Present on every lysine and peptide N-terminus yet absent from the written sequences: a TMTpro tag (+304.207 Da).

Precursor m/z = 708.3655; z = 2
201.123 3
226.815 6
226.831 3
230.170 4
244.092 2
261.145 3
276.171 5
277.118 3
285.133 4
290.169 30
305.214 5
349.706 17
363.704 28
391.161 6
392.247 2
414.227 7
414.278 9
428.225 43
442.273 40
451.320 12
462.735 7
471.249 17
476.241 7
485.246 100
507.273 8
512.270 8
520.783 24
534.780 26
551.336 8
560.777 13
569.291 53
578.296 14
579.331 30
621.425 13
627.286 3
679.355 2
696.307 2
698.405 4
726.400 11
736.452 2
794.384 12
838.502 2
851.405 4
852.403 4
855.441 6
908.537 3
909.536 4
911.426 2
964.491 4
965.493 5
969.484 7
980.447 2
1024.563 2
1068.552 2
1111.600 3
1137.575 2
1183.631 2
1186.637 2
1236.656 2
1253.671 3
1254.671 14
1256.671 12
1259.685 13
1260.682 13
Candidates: {"HHFENVSIE": "confident, 99%"}
Elemental formula: C57[13C]7H95N15[15N]2O19
Mass error: -0.1 ppm
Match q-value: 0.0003
Neutral mass: 1414.716 Da
Order not fixed by the main ion series: I8-E9
Annotated peaks:
- b5++, 485.246
- b7-H2O++, 569.291
- b4++, 428.225
- b1, 442.273
- b2, 579.331
- b6++, 534.780
- b7++, 578.296
- b3, 726.400
- a1, 414.278
- a2, 551.336
- b5, 969.484
- b5-H2O++, 476.241
- b4, 855.441
- FEN internal, 391.161
- intact tag, 305.214
- HF internal, 285.133
- a3, 698.405
- FE internal, 277.118
- SI internal, 201.123
- y2, 261.145
- b7-H2O, 1137.575
- EN internal, 244.092
- b6, 1068.552
Another precursor seems to contribute: SDATDGIK/2 at m/z 707.90, with y1 451.320, b2 507.273, y3 621.425, b4 679.355, y4 736.452, b5 794.384, b6 851.405, y6 908.537, b7 964.491

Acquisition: Protein cleavage by trypsin. Acquisition instrument: Orbitrap Fusion Lumos.